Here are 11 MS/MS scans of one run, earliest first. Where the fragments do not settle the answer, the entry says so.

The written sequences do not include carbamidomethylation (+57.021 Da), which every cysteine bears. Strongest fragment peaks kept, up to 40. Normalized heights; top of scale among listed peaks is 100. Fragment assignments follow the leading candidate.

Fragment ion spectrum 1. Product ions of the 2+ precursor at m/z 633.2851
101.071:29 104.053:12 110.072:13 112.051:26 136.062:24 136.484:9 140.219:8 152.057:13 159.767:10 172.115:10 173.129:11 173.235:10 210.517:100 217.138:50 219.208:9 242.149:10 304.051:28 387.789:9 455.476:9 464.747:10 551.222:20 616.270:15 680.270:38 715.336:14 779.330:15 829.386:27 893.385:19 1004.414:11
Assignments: {"217.138": "a2", "680.270": "y5", "101.071": "immonium Q", "551.222": "y4", "893.385": "y7", "779.330": "y6", "616.270": "y5-CH4SO", "715.336": "b6", "104.053": "immonium M", "1004.414": "y8-NH3"}
Best candidate: MLQNVEDNM(ox)R
Certainty: 0.90
Monoisotopic mass: 1264.5540 Da | Mass error: +1.3 ppm | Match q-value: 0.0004 | Stretches of unproven order: M1-Q3, D7-R10

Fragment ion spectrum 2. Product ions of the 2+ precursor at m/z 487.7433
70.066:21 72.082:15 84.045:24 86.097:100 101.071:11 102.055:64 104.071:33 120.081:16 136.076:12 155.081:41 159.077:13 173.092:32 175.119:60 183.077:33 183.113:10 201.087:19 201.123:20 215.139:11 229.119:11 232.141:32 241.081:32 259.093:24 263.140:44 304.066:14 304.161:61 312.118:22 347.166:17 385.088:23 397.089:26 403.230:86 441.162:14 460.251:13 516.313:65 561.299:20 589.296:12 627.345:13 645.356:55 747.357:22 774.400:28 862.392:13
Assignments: {"86.097": "immonium L/I", "403.230": "y3", "516.313": "y4", "102.055": "a1", "304.161": "y2", "175.119": "y1", "645.356": "y5", "183.077": "b2-H2O", "241.081": "EE-H2O internal", "173.092": "a2", "774.400": "y6", "259.093": "EE internal", "84.045": "immonium E-H2O", "312.118": "b3-H2O", "201.123": "VE-CO internal", "201.087": "b2", "72.082": "immonium V", "441.162": "b4-H2O", "627.345": "y5-H2O", "229.119": "VE internal"}
Best candidate: EAEELVER
Certainty: 0.99
Monoisotopic mass: 973.4716 Da | Mass error: +0.4 ppm | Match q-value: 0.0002 | Stretches of unproven order: E1-A2

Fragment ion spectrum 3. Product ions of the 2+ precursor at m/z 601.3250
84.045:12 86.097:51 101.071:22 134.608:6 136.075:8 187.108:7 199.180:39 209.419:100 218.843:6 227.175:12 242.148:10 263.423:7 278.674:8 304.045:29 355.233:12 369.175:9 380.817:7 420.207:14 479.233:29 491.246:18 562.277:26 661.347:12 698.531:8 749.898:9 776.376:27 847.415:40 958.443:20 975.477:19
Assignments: {"86.097": "immonium L/I", "847.415": "y9", "199.180": "a2", "479.233": "y10-H2O++", "776.376": "y8", "562.277": "y6", "101.071": "immonium Q", "958.443": "y10-NH3", "975.477": "y10", "491.246": "y5", "420.207": "y4", "661.347": "y7", "227.175": "b2", "355.233": "b3", "84.045": "immonium E-H2O", "242.148": "LQ internal"}
Best candidate: LLQADVAAGSEK
Certainty: 0.99
Monoisotopic mass: 1200.6350 Da | Mass error: +0.4 ppm | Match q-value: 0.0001 | Stretches of unproven order: G9-K12

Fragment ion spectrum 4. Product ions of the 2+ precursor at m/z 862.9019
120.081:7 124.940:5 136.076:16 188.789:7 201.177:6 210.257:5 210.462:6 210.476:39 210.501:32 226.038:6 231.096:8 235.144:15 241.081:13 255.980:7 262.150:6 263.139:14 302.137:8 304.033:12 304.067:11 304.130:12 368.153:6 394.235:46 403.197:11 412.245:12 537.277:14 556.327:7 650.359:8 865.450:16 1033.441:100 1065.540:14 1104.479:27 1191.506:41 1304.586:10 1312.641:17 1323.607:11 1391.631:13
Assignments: {"1033.441": "y9", "1191.506": "y11", "1104.479": "y10", "136.076": "immonium Y", "235.144": "a2", "263.139": "b2", "1391.631": "y13", "403.197": "b4-H2O", "1304.586": "y12", "262.150": "y2"}
Best candidate: VYASLSAPESEAEESR
Certainty: 0.90
Monoisotopic mass: 1723.7901 Da | Mass error: -0.5 ppm | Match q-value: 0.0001 | Stretches of unproven order: V1-Y2, P8-E14, S15-R16

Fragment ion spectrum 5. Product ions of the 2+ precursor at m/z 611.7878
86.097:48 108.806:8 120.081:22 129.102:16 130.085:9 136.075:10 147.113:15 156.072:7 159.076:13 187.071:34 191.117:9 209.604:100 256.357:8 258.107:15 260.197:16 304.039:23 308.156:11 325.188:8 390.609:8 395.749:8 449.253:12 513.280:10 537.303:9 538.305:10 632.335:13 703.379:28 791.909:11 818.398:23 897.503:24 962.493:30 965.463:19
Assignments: {"86.097": "immonium L/I", "187.071": "b2", "703.379": "y7", "818.398": "y8", "120.081": "immonium F", "965.463": "y9", "258.107": "b3", "159.076": "a2", "632.335": "y6", "308.156": "y6-NH3++"}
Best candidate: DAAFDAGLEASR
Certainty: 0.90
Monoisotopic mass: 1221.5626 Da | Mass error: -1.3 ppm | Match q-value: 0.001 | Stretches of unproven order: D1-A2, G7-R12

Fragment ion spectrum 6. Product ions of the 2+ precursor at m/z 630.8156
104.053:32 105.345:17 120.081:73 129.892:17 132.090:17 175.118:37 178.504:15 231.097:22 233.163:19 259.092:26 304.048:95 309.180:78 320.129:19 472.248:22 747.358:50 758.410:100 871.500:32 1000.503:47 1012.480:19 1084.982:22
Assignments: {"758.410": "y6", "175.118": "y1", "871.500": "y7", "104.053": "immonium M", "259.092": "b2", "231.097": "a2"}
Best candidate: EEMINELVQR
Certainty: 0.90
Monoisotopic mass: 1259.6180 Da | Mass error: -1.1 ppm | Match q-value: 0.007 | Stretches of unproven order: N5-Q9

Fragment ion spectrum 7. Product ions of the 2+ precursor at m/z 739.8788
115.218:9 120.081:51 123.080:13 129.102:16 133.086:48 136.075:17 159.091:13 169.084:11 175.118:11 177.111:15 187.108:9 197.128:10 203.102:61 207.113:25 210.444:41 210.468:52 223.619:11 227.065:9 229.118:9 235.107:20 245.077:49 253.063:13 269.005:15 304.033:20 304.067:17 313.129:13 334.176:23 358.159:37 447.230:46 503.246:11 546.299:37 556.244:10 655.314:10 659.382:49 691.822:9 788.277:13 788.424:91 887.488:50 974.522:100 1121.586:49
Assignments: {"974.522": "y10", "788.424": "y8", "120.081": "immonium F", "887.488": "y9", "659.382": "y7", "245.077": "b2", "1121.586": "y11", "447.230": "y5", "358.159": "b3", "546.299": "y6", "207.113": "FS-CO internal", "334.176": "FSV internal", "235.107": "FS internal", "175.118": "y1", "187.108": "SV internal", "227.065": "b2-H2O", "229.118": "DL internal"}
Best candidate: EDLFSVEIVGGGTR
Certainty: 0.99
Monoisotopic mass: 1477.7413 Da | Mass error: +1.2 ppm | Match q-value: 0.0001 | Stretches of unproven order: E1-D2, G10-T13

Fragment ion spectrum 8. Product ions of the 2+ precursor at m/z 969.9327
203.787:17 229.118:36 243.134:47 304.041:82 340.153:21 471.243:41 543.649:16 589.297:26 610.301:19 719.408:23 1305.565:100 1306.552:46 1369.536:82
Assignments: {"1305.565": "y10-CH4SO", "1369.536": "y10", "243.134": "b2", "471.243": "b4", "589.297": "y4"}
Best candidate: LEVEVPDEM(ox)YEPWMR
Certainty: 0.90
Monoisotopic mass: 1937.8539 Da | Mass error: -1.6 ppm | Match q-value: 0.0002 | Stretches of unproven order: L1-E2, V3-E4, P6-E11, P12-R15

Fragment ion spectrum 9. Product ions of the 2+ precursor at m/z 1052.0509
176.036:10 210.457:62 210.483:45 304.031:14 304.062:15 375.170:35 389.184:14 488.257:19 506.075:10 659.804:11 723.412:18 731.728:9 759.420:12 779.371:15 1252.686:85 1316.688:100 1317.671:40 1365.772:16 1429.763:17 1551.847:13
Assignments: {"1316.688": "y12", "1252.686": "y12-CH4SO", "375.170": "b3", "488.257": "b4", "1429.763": "y13", "1365.772": "y13-CH4SO", "389.184": "M(ox)QL internal", "1551.847": "y14-CH4SO"}
Best candidate: VM(ox)QLWLPAGDTLLEM(ox)VVR
Certainty: 0.60

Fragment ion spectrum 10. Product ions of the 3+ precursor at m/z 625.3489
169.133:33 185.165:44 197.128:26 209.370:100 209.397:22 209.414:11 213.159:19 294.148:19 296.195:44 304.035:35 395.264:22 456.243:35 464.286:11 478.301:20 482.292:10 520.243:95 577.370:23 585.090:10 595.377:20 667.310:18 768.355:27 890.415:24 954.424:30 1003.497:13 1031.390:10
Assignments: {"520.243": "y4", "185.165": "a2", "296.195": "VPV internal", "456.243": "y4-CH4SO", "954.424": "y8", "768.355": "y6", "395.264": "VPVV internal", "595.377": "PVVVSL internal", "213.159": "b2", "294.148": "y2", "667.310": "y5"}
Best candidate: LVPVVVSLLGETFPEM(ox)K
Certainty: 0.90
Monoisotopic mass: 1873.0271 Da | Mass error: -1.2 ppm | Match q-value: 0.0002 | Stretches of unproven order: L1-V2, P3-L9, G10-E11, P14-E15, M16-K17

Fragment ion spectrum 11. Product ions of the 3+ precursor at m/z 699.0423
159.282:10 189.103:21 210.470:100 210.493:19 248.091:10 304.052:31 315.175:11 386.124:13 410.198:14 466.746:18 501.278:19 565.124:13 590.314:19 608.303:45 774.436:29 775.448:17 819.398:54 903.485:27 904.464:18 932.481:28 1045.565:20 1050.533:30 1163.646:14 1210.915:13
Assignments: {"819.398": "b7", "608.303": "b5", "1050.533": "y9", "774.436": "y7", "932.481": "b8", "903.485": "y8", "1045.565": "b9", "590.314": "y5", "466.746": "b8++", "410.198": "b7++"}
Best candidate: HEIVEPNLLFEALSNLEK
Certainty: 0.90
Monoisotopic mass: 2094.0997 Da | Mass error: +2.6 ppm | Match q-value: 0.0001 | Stretches of unproven order: H1-E5, P6-N7, A12-L13, S14-K18

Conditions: Species of origin: Toxoplasma gondii. Parasite lysates immunoprecipitated with anti-Ty or anti-myc on protein A beads; iST kit (IP) or urea/trypsin in-solution digestion (input); nanoLC C18 90 min gradient, Q Exactive HF, data-dependent HCD. Proteolysis was carried out with trypsin. The instrument used was Q Exactive HF.